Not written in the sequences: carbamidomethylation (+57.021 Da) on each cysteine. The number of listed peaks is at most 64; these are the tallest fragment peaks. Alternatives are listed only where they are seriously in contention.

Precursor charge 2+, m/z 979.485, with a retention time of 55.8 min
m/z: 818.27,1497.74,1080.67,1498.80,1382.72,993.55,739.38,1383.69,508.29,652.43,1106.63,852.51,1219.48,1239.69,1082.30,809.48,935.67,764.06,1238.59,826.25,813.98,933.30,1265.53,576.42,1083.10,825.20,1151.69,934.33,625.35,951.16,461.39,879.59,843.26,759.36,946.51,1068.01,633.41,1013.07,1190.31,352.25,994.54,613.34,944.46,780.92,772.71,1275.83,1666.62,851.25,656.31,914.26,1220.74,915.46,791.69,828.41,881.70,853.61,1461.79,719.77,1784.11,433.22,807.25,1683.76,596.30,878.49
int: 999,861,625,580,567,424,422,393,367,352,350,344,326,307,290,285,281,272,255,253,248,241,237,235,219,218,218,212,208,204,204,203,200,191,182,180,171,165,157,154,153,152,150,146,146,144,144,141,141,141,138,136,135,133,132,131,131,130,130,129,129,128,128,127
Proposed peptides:
  (-17.03)-QLVHDGSSADLLSGSYAVR (high, 99%)
Modified residues: cyclisation to pyroglutamate on the N-terminus; Formula: C84H132N24O30; Backbone bonds with an ion: 13 of 18; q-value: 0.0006; Protein: Eukaryotic translation initiation factor 3 subunit L (TCDM_01223, V5BV76); Species: Trypanosoma cruzi; Precursor neutral mass: 1956.955 Da; Residues whose order the peaks leave open: Q1-V3, G14-S15, Y16-V18
Explained peaks:
  508.29 y(4)
  652.43 y(6)
  739.38 y(7)
  852.51 y(8)
  1080.67 y(10)
  1151.69 y(11)
  1238.59 y(12)
  1382.72 y(14)
  1497.74 y(15)
  818.27 y(16)(2+)
  461.39 b(4)
  576.42 b(5)
  633.41 b(6)
  807.25 b(8)
  878.49 b(9)
  993.55 b(10)
  1106.63 b(11)
  1219.48 b(12)
  1784.11 b(18)
  1220.74 y(12)-H2O
  433.22 a(4)
  853.61 y(8) 13C
  994.54 b(10) 13C
  1383.69 y(14) 13C
  1498.80 y(15) 13C

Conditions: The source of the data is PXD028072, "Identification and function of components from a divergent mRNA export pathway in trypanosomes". organism=Trypanosoma cruzi Dm28c. The sample: strain: Dm28c; genotype: wild type. Proteins were proteolysed with trypsin. Measured on LTQ Orbitrap XL ETD. Fragments were measured at unit resolution, so match them within 0.5 m/z.